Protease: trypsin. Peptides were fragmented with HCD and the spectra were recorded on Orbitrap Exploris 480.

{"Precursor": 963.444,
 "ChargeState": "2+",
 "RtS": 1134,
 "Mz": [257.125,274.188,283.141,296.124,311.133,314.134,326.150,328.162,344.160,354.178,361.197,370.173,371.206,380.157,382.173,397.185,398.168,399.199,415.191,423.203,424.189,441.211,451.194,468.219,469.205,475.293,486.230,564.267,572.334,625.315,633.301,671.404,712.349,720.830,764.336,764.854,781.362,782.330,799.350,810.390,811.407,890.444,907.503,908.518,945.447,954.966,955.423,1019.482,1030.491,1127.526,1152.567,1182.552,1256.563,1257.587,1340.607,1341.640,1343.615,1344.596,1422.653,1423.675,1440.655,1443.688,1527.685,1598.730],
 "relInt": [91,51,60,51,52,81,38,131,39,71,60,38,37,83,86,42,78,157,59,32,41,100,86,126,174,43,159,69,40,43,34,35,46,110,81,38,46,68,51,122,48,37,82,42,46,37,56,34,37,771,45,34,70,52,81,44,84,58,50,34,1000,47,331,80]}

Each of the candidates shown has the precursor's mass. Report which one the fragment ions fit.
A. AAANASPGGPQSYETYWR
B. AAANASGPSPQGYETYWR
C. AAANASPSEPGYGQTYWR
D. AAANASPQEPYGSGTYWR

Choose C, AAANASPSEPGYGQTYWR.

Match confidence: 99%
Annotated peaks: internal-AAN (257.13), internal-PSE-H2O (296.12), b(4)-NH3 (311.13), internal-PSE (314.13), b(4) (328.16), y(2) (361.20), internal-NASP (370.17), a(5) (371.21), b(5)-NH3 (382.17), b(5) (399.20), b(6)-H2O (468.22), b(6)-NH3 (469.21), b(6) (486.23), y(9)++ (564.27), y(4) (625.32), y(12)++ (720.83), b(9)-NH3 (782.33), b(9) (799.35), y(6) (810.39), y(9) (1127.53), y(10) (1256.56), y(11) (1343.62), y(12)-H2O (1422.65), y(12) (1440.66), y(13) (1527.69), y(14) (1598.73)